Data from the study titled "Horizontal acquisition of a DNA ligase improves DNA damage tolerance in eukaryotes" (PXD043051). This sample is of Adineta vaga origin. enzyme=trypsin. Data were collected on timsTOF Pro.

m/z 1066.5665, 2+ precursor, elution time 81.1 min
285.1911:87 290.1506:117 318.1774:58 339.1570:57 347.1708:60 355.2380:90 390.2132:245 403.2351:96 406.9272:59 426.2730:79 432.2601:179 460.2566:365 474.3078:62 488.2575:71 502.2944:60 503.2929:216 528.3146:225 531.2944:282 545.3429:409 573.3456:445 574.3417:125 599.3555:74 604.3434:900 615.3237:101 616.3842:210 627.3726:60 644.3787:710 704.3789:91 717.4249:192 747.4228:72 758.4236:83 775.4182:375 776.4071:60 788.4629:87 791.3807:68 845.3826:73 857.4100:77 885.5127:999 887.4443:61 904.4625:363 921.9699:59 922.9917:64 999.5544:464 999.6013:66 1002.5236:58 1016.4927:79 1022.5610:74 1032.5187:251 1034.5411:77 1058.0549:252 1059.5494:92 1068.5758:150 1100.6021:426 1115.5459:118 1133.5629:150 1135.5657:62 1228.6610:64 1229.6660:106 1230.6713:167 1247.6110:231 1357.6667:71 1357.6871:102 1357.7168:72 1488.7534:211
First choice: AAFLGLAMEQTNPALTLSQR, firm, 99%
Formula: C93H154N26O29S
Theoretical neutral mass: 2131.1096 Da
Mass error: +4.2 ppm
Cleavages seen: 15 of 19
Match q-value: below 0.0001
Precursor neutral mass: 2131.118 Da
Residues the ladder does not order: A1-F3, S18-R20
Fragment annotation: 390.21 y3, 503.29 y4, 604.34 y5, 717.42 y6, 788.46 y7, 885.51 y8, 999.55 y9, 1100.60 y10, 1228.66 y11, 1357.72 y12, 1488.75 y13, 290.15 b3, 403.24 b4, 460.26 b5, 573.35 b6, 644.38 b7, 775.42 b8, 904.46 b9, 1032.52 b10, 1133.56 b11, 1247.61 b12, 1115.55 b11-H2O, 432.26 a5, 545.34 a6, 616.38 a7, 747.42 a8, 1058.05 precursor-NH3++